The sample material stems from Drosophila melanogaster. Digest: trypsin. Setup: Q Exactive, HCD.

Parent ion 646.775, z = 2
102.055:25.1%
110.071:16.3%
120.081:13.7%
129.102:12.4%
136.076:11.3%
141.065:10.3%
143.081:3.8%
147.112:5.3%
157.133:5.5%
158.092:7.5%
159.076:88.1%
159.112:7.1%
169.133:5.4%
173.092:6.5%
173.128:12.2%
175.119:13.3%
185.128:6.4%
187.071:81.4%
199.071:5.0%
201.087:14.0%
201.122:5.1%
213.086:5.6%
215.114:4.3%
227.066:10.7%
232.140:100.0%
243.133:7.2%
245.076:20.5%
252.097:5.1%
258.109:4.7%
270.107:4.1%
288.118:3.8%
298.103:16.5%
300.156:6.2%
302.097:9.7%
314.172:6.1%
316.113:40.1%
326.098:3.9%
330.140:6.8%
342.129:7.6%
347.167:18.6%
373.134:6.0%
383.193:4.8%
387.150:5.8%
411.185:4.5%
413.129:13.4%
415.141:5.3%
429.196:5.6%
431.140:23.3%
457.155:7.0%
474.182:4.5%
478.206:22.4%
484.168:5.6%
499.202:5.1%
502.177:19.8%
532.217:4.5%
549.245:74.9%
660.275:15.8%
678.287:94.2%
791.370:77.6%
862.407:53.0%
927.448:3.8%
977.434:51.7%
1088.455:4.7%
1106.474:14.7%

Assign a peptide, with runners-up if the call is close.
  DAEDALEAMDGR	0.99

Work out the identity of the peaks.
- 102.055: imm. E
- 157.133: internal AL-CO
- 158.092: y1-NH3
- 159.076: a2
- 173.092: internal AE-CO
- 175.119: y1
- 185.128: internal AL
- 187.071: b2
- 201.087: internal AE
- 215.114: y2-NH3
- 227.066: internal ED-H2O
- 232.140: y2
- 243.133: internal LE
- 245.076: internal ED
- 288.118: a3
- 298.103: b3-H2O
- 300.156: internal DAL
- 314.172: internal ALE
- 316.113: b3
- 330.140: y3-NH3
- 347.167: y3
- 387.150: internal AEDA
- 413.129: b4-H2O
- 429.196: internal EDAL
- 431.140: b4
- 474.182: a5
- 478.206: y4
- 484.168: b5-H2O
- 502.177: b5
- 532.217: y5-NH3
- 549.245: y5
- 660.275: y6-H2O
- 678.287: y6
- 791.370: y7
- 862.407: y8
- 977.434: y9
- 1106.474: y10

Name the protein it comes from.
MIP01221p (SC35-RB, C1C547), residues 76 to 87; number of other genes with the same peptide: 1.